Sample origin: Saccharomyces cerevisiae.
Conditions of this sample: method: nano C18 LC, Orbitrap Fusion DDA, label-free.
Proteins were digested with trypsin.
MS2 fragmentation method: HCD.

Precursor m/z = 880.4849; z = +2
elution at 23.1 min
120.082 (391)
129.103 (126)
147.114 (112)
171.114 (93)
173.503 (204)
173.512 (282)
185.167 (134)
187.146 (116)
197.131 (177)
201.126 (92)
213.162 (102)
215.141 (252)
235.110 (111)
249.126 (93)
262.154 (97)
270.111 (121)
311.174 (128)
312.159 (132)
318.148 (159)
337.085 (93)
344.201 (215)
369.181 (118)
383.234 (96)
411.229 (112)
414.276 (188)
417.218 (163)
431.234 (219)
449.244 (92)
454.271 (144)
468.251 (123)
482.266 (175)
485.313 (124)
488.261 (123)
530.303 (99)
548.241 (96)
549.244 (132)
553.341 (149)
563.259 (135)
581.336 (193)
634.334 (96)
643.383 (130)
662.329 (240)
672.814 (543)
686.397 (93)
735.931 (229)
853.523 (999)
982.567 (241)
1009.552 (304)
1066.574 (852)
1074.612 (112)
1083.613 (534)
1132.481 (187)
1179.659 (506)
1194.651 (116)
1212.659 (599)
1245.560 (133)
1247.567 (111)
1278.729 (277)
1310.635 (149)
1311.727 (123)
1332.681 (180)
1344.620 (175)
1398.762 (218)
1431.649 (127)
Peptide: ITFSVETEPLGTAGPLK
Reliability: very high, 99%
Precursor error: +8.5 ppm | Explained intensity: 41% | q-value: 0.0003 | Source protein: Mannose-1-phosphate guanyltransferase (PSA1, P41940) | Protein's organism: Saccharomyces cerevisiae | Observed mass: 1758.955 Da | Termini: one end was not made by the enzyme
Explained peaks:
120.08: Imm-F
129.10: y1-H2O
147.11: y1
171.11: int(LG)
187.15: a2
197.13: b2-H2O
215.14: b2
235.11: int(FS)
249.13: int(TF)
344.20: b3-H2O
414.28: y4
431.23: b4-H2O
449.24: b4
485.31: y5
530.30: b5-H2O
643.38: y7
853.52: y9
982.57: y10
1083.61: y11
1194.65: y12-H2O
1212.66: y12
1311.73: y13
1398.76: y14